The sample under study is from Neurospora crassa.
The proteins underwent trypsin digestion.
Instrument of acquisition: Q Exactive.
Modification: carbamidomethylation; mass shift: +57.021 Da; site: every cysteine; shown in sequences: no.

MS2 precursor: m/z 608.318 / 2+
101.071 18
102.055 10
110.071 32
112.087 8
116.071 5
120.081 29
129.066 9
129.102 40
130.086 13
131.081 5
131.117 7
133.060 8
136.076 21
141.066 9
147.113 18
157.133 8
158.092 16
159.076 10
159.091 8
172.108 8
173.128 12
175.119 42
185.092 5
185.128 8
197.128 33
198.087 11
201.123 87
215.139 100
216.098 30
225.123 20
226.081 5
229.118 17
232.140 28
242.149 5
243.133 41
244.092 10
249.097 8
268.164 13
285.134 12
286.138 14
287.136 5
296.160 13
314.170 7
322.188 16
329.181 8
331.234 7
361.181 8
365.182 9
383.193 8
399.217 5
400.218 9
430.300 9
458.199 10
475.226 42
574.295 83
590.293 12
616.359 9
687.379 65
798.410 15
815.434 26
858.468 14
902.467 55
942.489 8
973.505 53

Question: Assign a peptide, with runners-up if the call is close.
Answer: ELASQIVNEGR
How sure: 0.99

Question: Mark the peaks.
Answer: 101.071 -> immonium Q; 102.055 -> a(1); 112.087 -> immonium R-NH3; 131.081 -> int(AS-CO); 141.066 -> int(AS-H2O); 157.133 -> int(LA-CO); 158.092 -> y(1)-NH3; 159.076 -> int(AS); 175.119 -> y(1); 185.128 -> int(LA); 198.087 -> int(SQ-H2O); 215.139 -> a(2); 216.098 -> int(SQ); 225.123 -> b(2)-H2O; 226.081 -> int(NE-H2O); 232.140 -> y(2); 242.149 -> int(QI); 243.133 -> b(2); 244.092 -> int(NE); 287.136 -> int(ASQ); 296.160 -> b(3)-H2O; 314.170 -> b(3); 329.181 -> int(SQI); 361.181 -> y(3); 383.193 -> b(4)-H2O; 399.217 -> y(7)-H2O 2+; 400.218 -> int(LASQ); 458.199 -> y(4)-NH3; 475.226 -> y(4); 574.295 -> y(5); 687.379 -> y(6); 798.410 -> y(7)-NH3; 815.434 -> y(7); 902.467 -> y(8); 973.505 -> y(9)

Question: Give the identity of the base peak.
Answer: It is a(2) at m/z 215.139: the first 2 residues (EL), charge 1+, minus CO.

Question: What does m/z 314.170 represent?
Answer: Peak m/z 314.170 -> b(3): the first 3 residues (ELA), charge 1+.

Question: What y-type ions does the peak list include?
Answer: y1, y2, y3, y4, y5, y6, y7, y8 and y9.

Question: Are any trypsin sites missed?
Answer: Zero missed sites.